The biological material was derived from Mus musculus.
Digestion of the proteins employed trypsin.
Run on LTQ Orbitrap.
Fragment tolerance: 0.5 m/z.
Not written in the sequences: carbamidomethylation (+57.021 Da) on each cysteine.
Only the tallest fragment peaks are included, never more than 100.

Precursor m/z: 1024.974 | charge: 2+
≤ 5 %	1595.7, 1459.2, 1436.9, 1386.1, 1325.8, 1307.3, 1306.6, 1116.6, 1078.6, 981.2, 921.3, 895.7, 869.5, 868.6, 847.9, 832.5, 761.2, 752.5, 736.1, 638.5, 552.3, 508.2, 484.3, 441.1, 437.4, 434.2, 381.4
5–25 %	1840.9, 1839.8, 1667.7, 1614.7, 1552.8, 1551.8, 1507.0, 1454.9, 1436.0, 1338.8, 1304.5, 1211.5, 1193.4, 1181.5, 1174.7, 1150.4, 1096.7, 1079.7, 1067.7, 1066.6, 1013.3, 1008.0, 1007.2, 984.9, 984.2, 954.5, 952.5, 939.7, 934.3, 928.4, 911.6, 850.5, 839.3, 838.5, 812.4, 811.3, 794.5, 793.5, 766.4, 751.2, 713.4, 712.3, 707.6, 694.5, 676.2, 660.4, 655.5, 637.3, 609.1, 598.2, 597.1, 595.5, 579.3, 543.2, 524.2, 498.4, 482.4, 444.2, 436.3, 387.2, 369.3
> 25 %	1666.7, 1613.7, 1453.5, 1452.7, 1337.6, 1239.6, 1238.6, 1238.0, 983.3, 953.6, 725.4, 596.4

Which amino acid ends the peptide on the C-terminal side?
Residue: lysine (K).

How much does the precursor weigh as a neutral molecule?
2047.933 Da, which is the difference m/z − 1.00728 multiplied by 2.

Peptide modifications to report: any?
Reportable modification: yes; a heavy SILAC label on K19.

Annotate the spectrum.
  436.3 y4
  596.4 y5 +C
  725.4 y6 +E
  838.5 y7 +I
  953.6 y8 +D
  1066.6 y9 +I
  1181.5 y10 +D
  1238.6 y11 +G
  1337.6 y12 +V
  1452.7 y13 +D
  1551.8 y14 +V
  1666.7 y15 +D
  498.4 b5
  597.1 b6 +V
  712.3 b7 +D
  811.3 b8 +V
  868.6 b9 +G
  983.3 b10 +D
  1096.7 b11 +I
  1211.5 b12 +D
  1613.7 b15 +IEC
  1839.8 b17 +PE
  793.5 b8-H2O
  850.5 b9-H2O
  1078.6 b11-H2O
  1193.4 b12-H2O
  1306.6 b13-H2O
  1595.7 b15-H2O
  579.3 b6-H2O or y5-NH3
  437.4 y4 isotope
  713.4 b7 isotope
  794.5 b8-H2O isotope
  812.4 b8 isotope
  839.3 y7 isotope
  954.5 y8 isotope
  984.2 b10 isotope
  1067.7 y9 isotope
  1239.6 y11 isotope
  1338.8 y12 isotope
  1453.5 y13 isotope
  1552.8 y14 isotope
  1614.7 b15 isotope
  1667.7 y15 isotope
  1840.9 b17 isotope

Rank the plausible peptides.
GPEVDVDVGDIDIECPEGK[Label:13C(6)]
Match confidence: 99%

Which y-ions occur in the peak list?
y4, y5, y6, y7, y8, y9, y10, y11, y12, y13, y14 and y15.

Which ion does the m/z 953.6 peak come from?
Peak m/z 953.6 -> y8: the last 8 residues (DIECPEGK), charge 1+.

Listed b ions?
b5, b6, b7, b8, b9, b10, b11, b12, b15 and b17.

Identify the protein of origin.
AHNAK nucleoprotein (Ahnak, E9Q616), residues 1729 to 1747.